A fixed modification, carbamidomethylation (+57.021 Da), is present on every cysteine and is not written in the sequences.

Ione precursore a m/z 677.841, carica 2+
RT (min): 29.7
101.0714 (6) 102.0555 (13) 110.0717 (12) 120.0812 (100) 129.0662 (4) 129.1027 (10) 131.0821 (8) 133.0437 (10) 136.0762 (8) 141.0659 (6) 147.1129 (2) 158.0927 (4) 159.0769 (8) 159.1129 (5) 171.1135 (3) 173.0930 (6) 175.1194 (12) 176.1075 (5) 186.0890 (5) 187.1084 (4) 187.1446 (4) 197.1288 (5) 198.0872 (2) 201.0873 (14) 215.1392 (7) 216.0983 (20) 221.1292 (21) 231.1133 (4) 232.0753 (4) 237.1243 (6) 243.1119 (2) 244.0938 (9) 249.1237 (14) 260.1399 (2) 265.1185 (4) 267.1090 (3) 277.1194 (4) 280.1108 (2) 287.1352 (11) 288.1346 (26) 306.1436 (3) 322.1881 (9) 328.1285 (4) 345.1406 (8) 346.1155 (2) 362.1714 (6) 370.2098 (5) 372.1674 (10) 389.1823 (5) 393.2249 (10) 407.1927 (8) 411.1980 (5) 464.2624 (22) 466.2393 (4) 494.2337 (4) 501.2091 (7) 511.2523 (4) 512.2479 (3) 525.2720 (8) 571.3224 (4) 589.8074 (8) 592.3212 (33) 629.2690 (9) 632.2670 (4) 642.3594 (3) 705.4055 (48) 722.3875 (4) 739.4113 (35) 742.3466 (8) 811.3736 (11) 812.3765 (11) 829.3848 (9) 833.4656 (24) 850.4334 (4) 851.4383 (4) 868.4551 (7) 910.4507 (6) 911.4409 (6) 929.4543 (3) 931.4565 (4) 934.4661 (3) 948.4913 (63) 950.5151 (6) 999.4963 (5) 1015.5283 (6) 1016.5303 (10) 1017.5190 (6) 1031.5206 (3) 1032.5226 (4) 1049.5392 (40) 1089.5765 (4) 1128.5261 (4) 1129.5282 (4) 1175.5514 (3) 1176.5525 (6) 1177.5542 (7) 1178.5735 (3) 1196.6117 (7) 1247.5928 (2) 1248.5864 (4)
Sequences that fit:
1) GTFTN(+0.98)QIQAAFR, 98%
Modifications: deamidation on N5
Chemical formula: C60H91N17O19
Bond coverage: 10 of 11
Protein match: Small ribosomal subunit protein uS2 (RPSA, P08865)
Neutral mass: 1353.667 Da
Marked peaks:
120.0812,Imm-F
948.4913,y8
705.4055,y6
1049.5392,y9
592.3212,y5
288.1346,b3-H2O
833.4656,y7
464.2624,y4
221.1292,TF-CO internal
216.0983,N(+0.98)Q-CO internal
249.1237,TF internal
175.1194,y1
393.2249,y3
244.0938,N(+0.98)Q internal
322.1881,y2
589.8074,y10-H2O^2
407.1927,b4
345.1406,TN(+0.98)Q internal
131.0821,a2
525.2720,y9^2
159.0769,b2
1196.6117,y10
141.0659,b2-H2O
101.0714,Imm-Q
389.1823,b4-H2O
370.2098,QIQ internal
931.4565,y8-NH3
231.1133,TF-H2O internal
1032.5226,y9-H2O+i
466.2393,y8-NH3^2
632.2670,b6-H2O
158.0927,y1-NH3
1031.5206,y9-H2O
306.1436,b3

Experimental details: Sample source (organism): Homo sapiens. Recorded for this sample: run type: fraction series; strain: Hep3B; material: cells; health: hepatocellular carcinoma; method: Q Exactive, data-dependent LC-MS/MS; fraction: fraction 7. For these spectra the fragmentation method was HCD.